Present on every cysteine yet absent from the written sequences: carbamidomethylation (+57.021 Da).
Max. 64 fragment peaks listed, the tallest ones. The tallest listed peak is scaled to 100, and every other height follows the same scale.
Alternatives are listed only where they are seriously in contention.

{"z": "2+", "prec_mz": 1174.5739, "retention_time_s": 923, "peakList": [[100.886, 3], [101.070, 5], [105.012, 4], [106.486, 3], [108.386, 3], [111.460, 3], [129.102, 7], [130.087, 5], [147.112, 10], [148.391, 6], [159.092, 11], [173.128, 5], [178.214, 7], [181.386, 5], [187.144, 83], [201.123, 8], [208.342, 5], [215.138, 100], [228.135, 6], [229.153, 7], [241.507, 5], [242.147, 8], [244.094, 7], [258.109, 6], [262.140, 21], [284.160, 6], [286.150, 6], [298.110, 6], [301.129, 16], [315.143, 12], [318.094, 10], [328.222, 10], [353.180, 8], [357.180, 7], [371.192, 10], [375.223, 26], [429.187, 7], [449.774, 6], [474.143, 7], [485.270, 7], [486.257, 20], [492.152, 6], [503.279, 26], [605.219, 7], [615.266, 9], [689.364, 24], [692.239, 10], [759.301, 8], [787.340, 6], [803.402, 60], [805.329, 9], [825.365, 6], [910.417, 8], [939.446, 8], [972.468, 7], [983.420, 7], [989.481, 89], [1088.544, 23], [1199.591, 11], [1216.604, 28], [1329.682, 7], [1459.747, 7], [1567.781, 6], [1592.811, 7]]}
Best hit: TLISSSDDAEIQVWNWQLDK
Match probability: 0.99
Competing matches: -
Mods: none
Chemical formula: C104H158N26O36
Mass error: +0.0 ppm
Share of listed intensity explained: 77%
Cleavages seen: 12 of 19
Neutral mass: 2347.133 Da
Ion assignments:
101.070,imm(Q)
129.102,y1-H2O
130.087,y1-NH3
147.112,y1
159.092,imm(W)
173.128,int IS-CO
187.144,a2
201.123,int IS
215.138,b2
228.135,int QV
242.147,int IQ
262.140,y2
301.129,int WN
315.143,int WQ
318.094,int SDD
328.222,b3
353.180,int EIQ-H2O
371.192,int EIQ
375.223,y3
429.187,int NWQ
485.270,y4-H2O
486.257,y4-NH3
503.279,y4
615.266,int WNWQ
689.364,y5
803.402,y6
989.481,y7
1088.544,y8
1199.591,y9-NH3
1216.604,y9
1329.682,y10

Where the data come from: Proteins were subjected to digestion with trypsin. Recorded on Orbitrap Fusion Lumos.